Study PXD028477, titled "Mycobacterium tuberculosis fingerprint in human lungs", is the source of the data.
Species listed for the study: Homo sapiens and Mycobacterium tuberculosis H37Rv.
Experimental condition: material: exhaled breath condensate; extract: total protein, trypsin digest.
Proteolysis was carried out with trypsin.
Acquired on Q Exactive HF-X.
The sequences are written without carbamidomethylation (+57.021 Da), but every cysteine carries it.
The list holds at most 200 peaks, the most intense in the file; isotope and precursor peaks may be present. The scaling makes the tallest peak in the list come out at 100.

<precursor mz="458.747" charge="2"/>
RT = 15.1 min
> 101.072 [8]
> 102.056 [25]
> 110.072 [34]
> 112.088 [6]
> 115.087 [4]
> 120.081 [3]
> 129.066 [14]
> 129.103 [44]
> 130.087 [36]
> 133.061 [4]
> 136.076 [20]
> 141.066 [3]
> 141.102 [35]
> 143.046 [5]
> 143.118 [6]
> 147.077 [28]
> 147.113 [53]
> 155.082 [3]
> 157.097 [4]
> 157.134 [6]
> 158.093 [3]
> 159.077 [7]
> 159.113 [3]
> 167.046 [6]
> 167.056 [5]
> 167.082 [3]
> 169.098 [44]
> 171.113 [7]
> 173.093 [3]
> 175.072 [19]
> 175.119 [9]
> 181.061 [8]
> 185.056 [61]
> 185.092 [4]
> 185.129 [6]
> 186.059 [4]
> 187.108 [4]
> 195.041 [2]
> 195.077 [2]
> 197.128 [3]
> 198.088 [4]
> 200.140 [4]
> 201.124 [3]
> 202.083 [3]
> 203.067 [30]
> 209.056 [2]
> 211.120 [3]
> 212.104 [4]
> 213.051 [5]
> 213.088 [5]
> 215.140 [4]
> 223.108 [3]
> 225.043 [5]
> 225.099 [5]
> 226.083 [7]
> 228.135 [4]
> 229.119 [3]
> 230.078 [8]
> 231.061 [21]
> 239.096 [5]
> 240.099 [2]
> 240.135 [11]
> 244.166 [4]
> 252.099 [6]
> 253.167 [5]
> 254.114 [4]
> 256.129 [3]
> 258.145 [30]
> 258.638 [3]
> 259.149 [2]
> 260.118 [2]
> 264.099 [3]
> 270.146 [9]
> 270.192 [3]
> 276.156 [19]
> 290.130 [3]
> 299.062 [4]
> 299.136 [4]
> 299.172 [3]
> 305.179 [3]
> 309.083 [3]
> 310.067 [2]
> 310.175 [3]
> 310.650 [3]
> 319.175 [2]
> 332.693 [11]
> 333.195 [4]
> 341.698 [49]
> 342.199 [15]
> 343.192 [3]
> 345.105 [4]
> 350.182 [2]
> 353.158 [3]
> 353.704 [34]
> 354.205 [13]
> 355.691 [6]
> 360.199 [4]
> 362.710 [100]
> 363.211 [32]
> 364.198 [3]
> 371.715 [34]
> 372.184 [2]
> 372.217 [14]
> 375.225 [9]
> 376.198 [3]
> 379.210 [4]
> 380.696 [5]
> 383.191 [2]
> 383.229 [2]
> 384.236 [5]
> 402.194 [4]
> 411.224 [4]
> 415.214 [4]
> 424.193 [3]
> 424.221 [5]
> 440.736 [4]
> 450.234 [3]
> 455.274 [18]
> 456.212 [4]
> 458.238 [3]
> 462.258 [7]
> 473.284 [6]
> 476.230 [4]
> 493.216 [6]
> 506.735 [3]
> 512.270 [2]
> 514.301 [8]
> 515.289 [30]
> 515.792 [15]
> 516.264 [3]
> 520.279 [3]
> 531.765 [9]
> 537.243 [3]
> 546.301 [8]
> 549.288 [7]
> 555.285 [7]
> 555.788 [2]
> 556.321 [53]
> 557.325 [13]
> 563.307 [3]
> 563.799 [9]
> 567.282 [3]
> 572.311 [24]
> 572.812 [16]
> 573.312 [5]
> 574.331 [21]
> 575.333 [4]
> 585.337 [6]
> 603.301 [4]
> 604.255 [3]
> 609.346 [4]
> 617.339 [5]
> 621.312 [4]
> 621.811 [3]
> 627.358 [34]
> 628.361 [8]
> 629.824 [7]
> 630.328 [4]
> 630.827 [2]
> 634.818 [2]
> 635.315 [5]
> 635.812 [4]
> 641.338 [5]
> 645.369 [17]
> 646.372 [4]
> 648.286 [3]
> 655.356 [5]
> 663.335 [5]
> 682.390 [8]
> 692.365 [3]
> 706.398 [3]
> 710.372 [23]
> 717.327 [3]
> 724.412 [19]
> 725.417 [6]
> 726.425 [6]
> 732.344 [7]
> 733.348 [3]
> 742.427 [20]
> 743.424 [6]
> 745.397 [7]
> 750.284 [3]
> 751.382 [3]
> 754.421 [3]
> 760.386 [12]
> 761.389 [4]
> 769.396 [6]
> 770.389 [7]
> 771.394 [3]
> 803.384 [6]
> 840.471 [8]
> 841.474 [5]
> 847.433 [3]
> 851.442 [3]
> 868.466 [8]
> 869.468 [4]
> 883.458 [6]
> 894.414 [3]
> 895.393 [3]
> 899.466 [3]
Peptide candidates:
#1 RPNSSVEK | high
Elemental formula: C37H65N13O14
Theoretical neutral mass: 915.4774 Da
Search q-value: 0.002
From protein: Probable acetyl-CoA acyltransferase FadA2 (3-ketoacyl-CoA thiolase) (Beta-ketothiolase) (fadA2, O86361)
Position in protein: 238-245
Observed mass: 915.479 Da
Specificity: one end was not made by the enzyme
Assigned peaks: imm(E) at 102.056 | imm(R-NH3) at 112.088 | y1-H2O at 129.103 | y1-NH3 at 130.087 | y1 at 147.113 | y2-H2O at 258.145 | y2-H2O iso1 at 259.149 | y2 at 276.156 | y7-NH3(2+) at 372.184 | y3 at 375.225 | y7(2+) at 380.696 | precursor-NH3(2+) at 450.234 | y4 at 462.258 | y5 at 549.288 | b6 at 641.338 | y6 at 663.335 | y7 at 760.386 | y7 iso1 at 761.389